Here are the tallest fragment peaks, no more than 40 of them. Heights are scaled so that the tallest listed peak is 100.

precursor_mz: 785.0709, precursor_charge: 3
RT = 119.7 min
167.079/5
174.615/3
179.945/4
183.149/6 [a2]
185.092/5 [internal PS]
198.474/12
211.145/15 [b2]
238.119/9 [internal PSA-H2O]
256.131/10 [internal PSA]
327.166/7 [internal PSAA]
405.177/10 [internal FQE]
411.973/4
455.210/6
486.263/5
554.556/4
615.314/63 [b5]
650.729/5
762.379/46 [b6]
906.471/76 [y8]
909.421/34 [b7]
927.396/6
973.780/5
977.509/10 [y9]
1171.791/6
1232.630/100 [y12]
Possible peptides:
#1 [+26.0157]-LAFQEFM[+15.9949]IVPSAAPSFSEALR (confidence 0.40)
Neutral mass: 2352.191 Da

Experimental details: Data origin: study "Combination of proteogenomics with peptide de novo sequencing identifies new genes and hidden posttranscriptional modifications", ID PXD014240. Organism: Sordaria macrospora. Sample details: strain: R19027 (wild type); genotype: wild type; genome: PRJNA391581; material: mycelium; time: 7 days; medium: BMM liquid medium; method: trypsin digestion, pH 8. The proteins underwent trypsin digestion.